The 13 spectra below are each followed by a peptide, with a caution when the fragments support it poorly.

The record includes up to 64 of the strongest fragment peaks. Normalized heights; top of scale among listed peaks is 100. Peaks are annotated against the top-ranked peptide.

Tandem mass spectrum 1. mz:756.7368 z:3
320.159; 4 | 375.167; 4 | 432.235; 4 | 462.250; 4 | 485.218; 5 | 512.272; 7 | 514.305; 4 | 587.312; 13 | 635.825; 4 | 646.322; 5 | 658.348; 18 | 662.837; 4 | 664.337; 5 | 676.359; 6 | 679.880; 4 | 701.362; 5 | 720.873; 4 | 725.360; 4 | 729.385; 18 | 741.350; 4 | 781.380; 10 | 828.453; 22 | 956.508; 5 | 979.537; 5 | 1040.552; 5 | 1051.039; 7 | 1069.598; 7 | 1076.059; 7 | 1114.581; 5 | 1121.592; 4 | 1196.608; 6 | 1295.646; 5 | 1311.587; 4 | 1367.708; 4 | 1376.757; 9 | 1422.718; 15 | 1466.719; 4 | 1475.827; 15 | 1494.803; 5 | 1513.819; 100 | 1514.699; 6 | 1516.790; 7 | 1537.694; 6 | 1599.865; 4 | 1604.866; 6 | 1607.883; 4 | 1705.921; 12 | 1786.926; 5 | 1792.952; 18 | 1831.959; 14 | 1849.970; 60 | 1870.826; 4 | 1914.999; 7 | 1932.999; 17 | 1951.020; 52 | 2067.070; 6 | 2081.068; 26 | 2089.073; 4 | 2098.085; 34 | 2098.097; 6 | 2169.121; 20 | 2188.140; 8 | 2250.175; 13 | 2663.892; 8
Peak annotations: 587.312 (y6), 658.348 (y7), 729.385 (y8), 828.453 (y9), 956.508 (y10), 1069.598 (y11), 1376.757 (y14), 1475.827 (y15), 1604.866 (y16), 1705.921 (y17), 1792.952 (y18), 1849.970 (y19), 1951.020 (y20), 2098.097 (y21), 2169.121 (y22), 720.873 (b14^2+), 679.880 (y14-H2O^2+), 1831.959 (y19-H2O), 1932.999 (y20-H2O), 2081.068 (y21-NH3), 1076.059 (y22-H2O^2+), 646.322 (b7-H2O), 1422.718 (b14-H2O), 320.159 (internal-AFT)
Top candidate: VAFTGSTEVGHLIQVAAGS[Dehydrated]SNLK (low); VAFTGSTEVGHLIQVAAGSS[Dehydrated]NLK (low)
Measured neutral mass: 2267.189 Da

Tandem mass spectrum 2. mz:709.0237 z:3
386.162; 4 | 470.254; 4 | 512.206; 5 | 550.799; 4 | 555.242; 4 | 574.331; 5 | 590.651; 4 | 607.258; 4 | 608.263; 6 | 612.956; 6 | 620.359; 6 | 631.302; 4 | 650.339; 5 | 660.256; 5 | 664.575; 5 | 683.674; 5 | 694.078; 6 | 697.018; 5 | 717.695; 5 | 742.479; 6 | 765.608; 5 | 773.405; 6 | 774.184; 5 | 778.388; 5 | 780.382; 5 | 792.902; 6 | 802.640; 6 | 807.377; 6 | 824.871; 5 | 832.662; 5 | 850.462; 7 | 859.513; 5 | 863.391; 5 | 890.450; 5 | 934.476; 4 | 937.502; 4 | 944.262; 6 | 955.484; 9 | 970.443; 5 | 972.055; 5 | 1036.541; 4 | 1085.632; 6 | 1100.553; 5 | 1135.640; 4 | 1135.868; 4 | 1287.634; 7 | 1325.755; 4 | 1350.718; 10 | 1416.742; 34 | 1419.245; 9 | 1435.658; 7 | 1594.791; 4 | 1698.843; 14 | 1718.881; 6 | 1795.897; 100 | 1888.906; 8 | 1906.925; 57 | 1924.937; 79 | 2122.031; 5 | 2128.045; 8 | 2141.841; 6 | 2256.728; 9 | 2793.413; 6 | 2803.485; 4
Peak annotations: 850.462 (y7), 937.502 (y8), 1100.553 (y9), 792.902 (y13^2+), 1698.843 (y14), 1795.897 (y15), 1924.937 (y16), 1906.925 (y16-H2O), 807.377 (b7-H2O)
Top candidate: SIEPNFHSLYSNFLDTLK (medium)
Measured neutral mass: 2124.049 Da

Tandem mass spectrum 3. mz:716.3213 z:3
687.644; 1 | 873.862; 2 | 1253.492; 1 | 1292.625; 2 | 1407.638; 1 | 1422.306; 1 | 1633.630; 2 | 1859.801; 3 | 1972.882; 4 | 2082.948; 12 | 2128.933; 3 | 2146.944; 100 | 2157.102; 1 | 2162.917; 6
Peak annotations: 1253.492 (y10), 1633.630 (y13), 873.862 (y14^2+), 1859.801 (y15), 1972.882 (y16), 1292.625 (b11), 1407.638 (b12), 2146.944 (precursor)
Top candidate: SSILLDVKPWDDETDM[Oxidation]TK, carrying a calcium ion in place of two protons (+37.947 Da) at an undetermined site (low)
Measured neutral mass: 2145.942 Da

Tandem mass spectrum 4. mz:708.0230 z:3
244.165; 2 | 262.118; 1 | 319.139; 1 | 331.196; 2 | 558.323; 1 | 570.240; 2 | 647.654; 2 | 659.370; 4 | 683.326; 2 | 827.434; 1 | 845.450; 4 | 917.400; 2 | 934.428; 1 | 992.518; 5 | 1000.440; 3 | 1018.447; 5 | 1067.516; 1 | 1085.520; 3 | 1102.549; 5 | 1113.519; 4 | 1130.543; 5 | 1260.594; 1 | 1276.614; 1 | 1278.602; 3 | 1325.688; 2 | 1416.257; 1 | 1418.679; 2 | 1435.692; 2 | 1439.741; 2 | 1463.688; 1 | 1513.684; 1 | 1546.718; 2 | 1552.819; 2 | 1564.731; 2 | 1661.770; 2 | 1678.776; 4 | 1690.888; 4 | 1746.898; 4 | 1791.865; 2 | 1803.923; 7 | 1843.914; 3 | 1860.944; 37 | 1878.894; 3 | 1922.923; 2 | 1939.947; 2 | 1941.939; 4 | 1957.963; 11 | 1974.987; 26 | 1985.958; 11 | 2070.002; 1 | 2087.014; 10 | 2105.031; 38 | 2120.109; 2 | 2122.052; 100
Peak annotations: 244.165 (y2), 331.196 (y3), 558.323 (y5), 659.370 (y6), 845.450 (y7), 992.518 (y8), 1325.688 (y11), 1439.741 (y12), 1552.819 (y13), 1746.898 (y15), 1803.923 (y16), 1860.944 (y17), 1974.987 (y18), 262.118 (b2), 319.139 (b3), 570.240 (b6), 683.326 (b7), 934.428 (b9), 1130.543 (b11), 1463.688 (b13), 1564.731 (b14), 1678.776 (b15), 1791.865 (b16), 1878.894 (b17), 827.434 (y7-H2O), 1843.914 (y17-NH3), 917.400 (b9-NH3), 1000.440 (b10-NH3), 1113.519 (b11-NH3), 1260.594 (b12-NH3), 1546.718 (b14-H2O), 1661.770 (b15-NH3), 1102.549 (a11), 1435.692 (a13), 2122.052 (precursor)
Top candidate: FNGGGHINHT[Dehydrated]IFWTNLSPK (fairly high)
Matched intensity: 70%
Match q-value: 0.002
Measured neutral mass: 2121.047 Da

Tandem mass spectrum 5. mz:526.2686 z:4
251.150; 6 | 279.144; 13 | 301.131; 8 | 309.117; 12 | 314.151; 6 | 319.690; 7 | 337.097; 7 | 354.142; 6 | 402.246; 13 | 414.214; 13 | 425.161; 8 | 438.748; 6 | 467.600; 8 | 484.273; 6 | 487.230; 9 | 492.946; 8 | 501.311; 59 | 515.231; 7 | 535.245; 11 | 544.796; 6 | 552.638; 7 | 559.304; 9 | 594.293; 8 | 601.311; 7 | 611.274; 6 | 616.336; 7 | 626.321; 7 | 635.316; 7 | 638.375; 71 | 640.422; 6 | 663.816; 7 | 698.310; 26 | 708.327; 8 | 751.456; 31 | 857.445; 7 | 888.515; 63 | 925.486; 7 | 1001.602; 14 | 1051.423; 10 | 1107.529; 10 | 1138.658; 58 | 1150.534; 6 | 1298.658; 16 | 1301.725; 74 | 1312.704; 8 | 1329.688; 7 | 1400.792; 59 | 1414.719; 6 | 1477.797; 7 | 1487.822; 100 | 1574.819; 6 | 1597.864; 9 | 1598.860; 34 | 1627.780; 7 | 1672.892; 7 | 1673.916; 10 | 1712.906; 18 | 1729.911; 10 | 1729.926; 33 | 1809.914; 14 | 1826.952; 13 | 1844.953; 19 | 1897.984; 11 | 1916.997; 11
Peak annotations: 402.246 (y4), 501.311 (y5), 638.375 (y6), 319.690 (y6^2+), 751.456 (y7), 888.515 (y8), 1001.602 (y9), 1138.658 (y10), 1301.725 (y11), 1400.792 (y12), 467.600 (y12^3+), 1487.822 (y13), 1672.892 (y15), 1729.926 (y16), 1844.953 (y17), 1597.864 (y14-H2O), 1598.860 (y14-NH3), 1712.906 (y16-NH3), 1826.952 (y17-H2O), 1897.984 (y18-H2O), 251.150 (internal-HI), 301.131 (internal-YH), 414.214 (internal-YHI), 487.230 (internal-SVYH)
Top candidate: EGADGGQSVYHIHLHVLGGR (high)
Matched intensity: 68%
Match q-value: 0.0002
Measured neutral mass: 2101.045 Da

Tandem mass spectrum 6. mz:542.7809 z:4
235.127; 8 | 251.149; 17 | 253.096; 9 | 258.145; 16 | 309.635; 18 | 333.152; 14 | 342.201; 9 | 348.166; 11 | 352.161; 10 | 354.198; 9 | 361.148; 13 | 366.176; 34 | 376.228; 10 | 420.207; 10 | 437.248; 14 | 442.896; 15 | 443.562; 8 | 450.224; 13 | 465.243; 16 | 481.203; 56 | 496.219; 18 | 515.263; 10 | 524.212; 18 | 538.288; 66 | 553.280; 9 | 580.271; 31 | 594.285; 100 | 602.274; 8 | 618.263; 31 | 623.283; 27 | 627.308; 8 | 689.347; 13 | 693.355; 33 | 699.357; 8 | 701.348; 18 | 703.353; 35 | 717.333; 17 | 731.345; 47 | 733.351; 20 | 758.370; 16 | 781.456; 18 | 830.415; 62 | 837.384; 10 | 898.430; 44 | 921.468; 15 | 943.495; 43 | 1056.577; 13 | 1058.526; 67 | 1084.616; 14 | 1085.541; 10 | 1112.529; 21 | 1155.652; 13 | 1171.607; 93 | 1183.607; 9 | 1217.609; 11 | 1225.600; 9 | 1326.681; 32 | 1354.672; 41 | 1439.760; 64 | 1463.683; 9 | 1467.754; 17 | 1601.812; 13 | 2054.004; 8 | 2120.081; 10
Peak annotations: 538.288 (y4), 701.348 (y5), 758.370 (y6), 898.430 (y8), 1112.529 (y10), 1225.600 (y11), 251.149 (b2), 366.176 (b3), 465.243 (b4), 594.285 (b5), 731.345 (b6), 830.415 (b7), 943.495 (b8), 1056.577 (b9), 1171.607 (b10), 1467.754 (b14), 258.145 (y2-H2O), 348.166 (b3-H2O), 437.248 (a4), 703.353 (a6), 1439.760 (a14), 342.201 (internal-LID), 352.161 (internal-HDV), 361.148 (internal-GT[Dehydrated]GY), 481.203 (internal-HDVE)
Top candidate: LHDVEHVLIDVGT[Dehydrated]GYYVEK (fairly high)
Matched intensity: 57%
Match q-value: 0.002
Measured neutral mass: 2167.094 Da

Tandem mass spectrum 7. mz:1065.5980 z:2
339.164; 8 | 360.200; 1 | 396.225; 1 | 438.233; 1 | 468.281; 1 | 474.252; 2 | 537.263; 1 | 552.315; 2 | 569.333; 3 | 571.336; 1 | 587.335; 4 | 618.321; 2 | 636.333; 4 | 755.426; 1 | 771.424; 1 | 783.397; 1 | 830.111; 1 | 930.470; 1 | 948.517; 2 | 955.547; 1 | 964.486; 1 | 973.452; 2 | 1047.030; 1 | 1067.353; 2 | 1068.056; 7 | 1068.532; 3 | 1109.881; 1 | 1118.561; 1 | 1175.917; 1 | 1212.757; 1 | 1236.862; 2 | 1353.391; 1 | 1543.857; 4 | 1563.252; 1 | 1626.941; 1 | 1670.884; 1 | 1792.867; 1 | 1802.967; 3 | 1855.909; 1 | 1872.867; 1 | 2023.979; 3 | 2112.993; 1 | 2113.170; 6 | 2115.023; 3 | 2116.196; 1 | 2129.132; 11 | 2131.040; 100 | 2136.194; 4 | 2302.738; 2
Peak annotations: 360.200 (y3), 948.517 (y8), 1543.857 (y14), 1802.967 (y17), 587.335 (b6), 755.426 (b8), 468.281 (b5-H2O), 569.333 (b6-H2O)
Top candidate: ITITGTPANISLAQYLINAR (fairly high)
Matched intensity: 9%
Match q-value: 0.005
Measured neutral mass: 2129.181 Da

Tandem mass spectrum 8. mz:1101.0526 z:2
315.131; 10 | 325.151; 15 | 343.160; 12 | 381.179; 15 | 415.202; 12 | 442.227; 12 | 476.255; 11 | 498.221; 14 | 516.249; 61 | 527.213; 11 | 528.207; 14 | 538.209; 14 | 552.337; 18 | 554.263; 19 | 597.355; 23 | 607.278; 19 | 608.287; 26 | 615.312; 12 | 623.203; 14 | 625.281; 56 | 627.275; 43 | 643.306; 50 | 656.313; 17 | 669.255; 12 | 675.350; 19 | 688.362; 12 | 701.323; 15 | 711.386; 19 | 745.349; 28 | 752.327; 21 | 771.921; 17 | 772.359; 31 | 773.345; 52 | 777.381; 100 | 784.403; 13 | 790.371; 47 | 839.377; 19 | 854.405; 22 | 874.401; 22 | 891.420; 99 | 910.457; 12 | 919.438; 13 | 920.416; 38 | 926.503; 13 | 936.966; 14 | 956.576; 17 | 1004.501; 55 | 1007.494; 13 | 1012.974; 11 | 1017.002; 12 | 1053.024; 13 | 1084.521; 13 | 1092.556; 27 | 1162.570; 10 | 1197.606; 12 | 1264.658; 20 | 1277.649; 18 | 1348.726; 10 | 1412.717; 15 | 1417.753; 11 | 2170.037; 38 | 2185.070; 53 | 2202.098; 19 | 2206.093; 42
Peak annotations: 381.179 (y3), 777.381 (y7), 891.420 (y8), 1004.501 (y9), 1264.658 (y11), 643.306 (b7), 790.371 (b8), 1084.521 (b10), 1197.606 (b11), 476.255 (y4-H2O), 874.401 (y8-NH3), 1007.494 (y18-NH3^2+), 498.221 (b5-NH3), 554.263 (b6-H2O), 772.359 (b8-H2O), 773.345 (b8-NH3), 919.438 (b9-H2O), 920.416 (b9-NH3), 615.312 (a7), 315.131 (internal-ANE)
Top candidate: VANETGAFFFLINGPEIM[Oxidation]SK (fairly high)
Matched intensity: 42%
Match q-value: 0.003
Measured neutral mass: 2200.091 Da

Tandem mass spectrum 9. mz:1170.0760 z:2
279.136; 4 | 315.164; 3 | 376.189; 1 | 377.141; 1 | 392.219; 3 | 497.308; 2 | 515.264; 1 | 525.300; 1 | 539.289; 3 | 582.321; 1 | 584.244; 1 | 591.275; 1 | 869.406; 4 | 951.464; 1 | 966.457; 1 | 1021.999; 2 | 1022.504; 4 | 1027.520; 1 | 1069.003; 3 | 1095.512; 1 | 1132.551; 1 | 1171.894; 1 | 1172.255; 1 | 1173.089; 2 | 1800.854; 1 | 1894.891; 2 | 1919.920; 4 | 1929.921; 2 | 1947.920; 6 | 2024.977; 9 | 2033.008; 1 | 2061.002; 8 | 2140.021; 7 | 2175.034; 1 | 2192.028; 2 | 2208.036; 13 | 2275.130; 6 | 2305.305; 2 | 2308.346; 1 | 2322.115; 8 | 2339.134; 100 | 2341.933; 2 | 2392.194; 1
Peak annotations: 279.136 (y2), 392.219 (y3), 539.289 (y4), 869.406 (y7), 2024.977 (y18), 315.164 (b3), 525.300 (b5), 582.321 (b6), 1800.854 (b17), 1947.920 (b18), 2061.002 (b19), 2208.036 (b20), 1929.921 (b18-H2O), 1021.999 (b19-H2O^2+), 1022.504 (b19-NH3^2+), 1095.512 (b20-H2O^2+), 497.308 (a5), 1919.920 (a18), 2033.008 (a19), 2339.134 (precursor), 377.141 (internal-NDF)
Top candidate: SINPLGGFVHYGEVTNDFIM[Oxidation]L (fairly high)
Matched intensity: 78%
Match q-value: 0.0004
Measured neutral mass: 2338.137 Da

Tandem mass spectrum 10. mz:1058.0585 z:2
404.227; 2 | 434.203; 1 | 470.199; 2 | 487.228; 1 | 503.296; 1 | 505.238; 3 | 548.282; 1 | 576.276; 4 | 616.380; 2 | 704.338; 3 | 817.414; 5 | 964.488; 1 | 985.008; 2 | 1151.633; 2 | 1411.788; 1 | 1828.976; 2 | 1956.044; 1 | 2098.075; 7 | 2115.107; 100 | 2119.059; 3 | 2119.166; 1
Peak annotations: 404.227 (y3), 503.296 (y4), 616.380 (y5), 1151.633 (y10), 1411.788 (y12), 1828.976 (y16), 434.203 (b4), 505.238 (b5), 576.276 (b6), 704.338 (b7), 817.414 (b8), 964.488 (b9), 985.008 (b18^2+), 487.228 (b5-H2O), 548.282 (a6), 2115.107 (precursor)
Top candidate: SAQFAAQIFGLNNHLVWAK (high)
Matched intensity: 90%
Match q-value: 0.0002
Measured neutral mass: 2114.102 Da

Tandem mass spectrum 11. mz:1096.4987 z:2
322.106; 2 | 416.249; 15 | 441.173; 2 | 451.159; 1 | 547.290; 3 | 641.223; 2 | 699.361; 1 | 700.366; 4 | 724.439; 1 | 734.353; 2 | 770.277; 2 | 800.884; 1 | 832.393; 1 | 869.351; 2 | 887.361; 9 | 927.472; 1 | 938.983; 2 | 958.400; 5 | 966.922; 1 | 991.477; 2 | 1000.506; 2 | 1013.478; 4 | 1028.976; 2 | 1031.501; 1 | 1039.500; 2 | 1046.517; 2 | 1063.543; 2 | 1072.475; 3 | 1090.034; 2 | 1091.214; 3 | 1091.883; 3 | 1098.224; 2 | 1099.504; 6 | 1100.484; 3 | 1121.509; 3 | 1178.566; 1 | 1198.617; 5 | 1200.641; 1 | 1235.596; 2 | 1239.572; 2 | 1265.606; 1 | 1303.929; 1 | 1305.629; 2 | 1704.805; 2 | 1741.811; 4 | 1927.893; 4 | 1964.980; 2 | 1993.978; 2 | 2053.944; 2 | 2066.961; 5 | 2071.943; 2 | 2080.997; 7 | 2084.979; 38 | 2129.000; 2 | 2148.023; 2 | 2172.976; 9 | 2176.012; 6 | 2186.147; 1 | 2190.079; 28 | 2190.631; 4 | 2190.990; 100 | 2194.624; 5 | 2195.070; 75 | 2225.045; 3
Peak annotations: none made
Top candidate: unassigned
Measured neutral mass: 2190.983 Da

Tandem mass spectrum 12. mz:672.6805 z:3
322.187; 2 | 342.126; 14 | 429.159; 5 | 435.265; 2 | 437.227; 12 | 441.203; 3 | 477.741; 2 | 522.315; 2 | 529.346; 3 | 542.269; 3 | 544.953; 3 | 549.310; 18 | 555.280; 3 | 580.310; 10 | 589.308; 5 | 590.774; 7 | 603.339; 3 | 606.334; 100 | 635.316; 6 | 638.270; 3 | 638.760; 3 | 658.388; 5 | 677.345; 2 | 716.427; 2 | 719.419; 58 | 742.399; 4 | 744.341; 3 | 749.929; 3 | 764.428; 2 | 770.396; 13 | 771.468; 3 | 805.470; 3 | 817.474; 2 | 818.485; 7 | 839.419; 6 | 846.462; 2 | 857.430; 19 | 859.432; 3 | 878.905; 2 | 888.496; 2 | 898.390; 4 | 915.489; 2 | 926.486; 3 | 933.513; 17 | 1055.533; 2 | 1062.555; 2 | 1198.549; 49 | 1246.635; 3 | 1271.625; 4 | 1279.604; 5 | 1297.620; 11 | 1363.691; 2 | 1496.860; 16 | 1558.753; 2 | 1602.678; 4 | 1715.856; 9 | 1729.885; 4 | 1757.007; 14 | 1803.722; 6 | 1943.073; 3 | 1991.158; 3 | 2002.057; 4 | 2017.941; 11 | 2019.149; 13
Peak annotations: 322.187 (y2), 435.265 (y3), 549.310 (y4), 606.334 (y5), 719.419 (y6), 818.485 (y7), 933.513 (y8), 1062.555 (y9), 580.310 (y10^2+), 1246.635 (y11), 437.227 (b3), 770.396 (b6), 857.430 (b7), 477.741 (b8^2+), 542.269 (b9^2+), 1198.549 (b10), 1297.620 (b11), 589.308 (y5-NH3), 839.419 (b7-H2O), 590.774 (b10-H2O^2+), 1279.604 (b11-H2O), 742.399 (a6), 342.126 (internal-PED), 429.159 (internal-SPED)
Top candidate: LWHLGYSPEDVIGNIFR (high)
Matched intensity: 69%
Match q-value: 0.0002
Measured neutral mass: 2015.020 Da

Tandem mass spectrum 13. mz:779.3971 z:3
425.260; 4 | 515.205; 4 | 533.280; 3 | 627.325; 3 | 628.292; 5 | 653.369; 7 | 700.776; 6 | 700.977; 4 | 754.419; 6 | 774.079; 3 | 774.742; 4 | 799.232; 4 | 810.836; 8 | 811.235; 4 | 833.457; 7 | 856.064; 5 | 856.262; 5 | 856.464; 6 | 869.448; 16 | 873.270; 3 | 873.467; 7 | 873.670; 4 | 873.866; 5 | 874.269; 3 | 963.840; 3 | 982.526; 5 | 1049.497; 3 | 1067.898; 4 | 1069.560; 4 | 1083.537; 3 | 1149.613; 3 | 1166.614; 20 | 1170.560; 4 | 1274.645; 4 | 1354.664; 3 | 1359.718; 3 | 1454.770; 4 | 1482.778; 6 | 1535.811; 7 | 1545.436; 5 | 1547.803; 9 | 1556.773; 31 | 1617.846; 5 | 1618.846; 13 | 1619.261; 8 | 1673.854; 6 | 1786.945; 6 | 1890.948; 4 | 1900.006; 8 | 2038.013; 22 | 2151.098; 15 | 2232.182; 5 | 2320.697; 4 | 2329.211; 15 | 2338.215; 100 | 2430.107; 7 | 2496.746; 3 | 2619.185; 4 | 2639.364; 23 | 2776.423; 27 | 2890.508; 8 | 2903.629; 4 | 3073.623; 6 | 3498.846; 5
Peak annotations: 425.260 (y3), 653.369 (y5), 754.419 (y6), 869.448 (y7), 982.526 (y8), 1069.560 (y9), 1166.614 (y10), 627.325 (y11^2+), 1617.846 (y15), 1890.948 (y17), 2038.013 (y18), 2151.098 (y19), 1083.537 (b10), 1170.560 (b11), 1354.664 (b13)
Top candidate: GQIFC[Carbamidomethyl]LHGGLSPSIDTLDHIR (high)
Matched intensity: 22%
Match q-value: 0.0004
Measured neutral mass: 2335.169 Da

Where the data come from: Species of origin: Mus musculus. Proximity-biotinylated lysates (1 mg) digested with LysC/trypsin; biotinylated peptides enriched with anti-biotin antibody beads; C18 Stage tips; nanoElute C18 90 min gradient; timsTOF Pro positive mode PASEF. The peptides come from proteins digested with trypsin. Spectra from timsTOF Pro. Charge deconvolution was applied to those fragments whose charge was readable.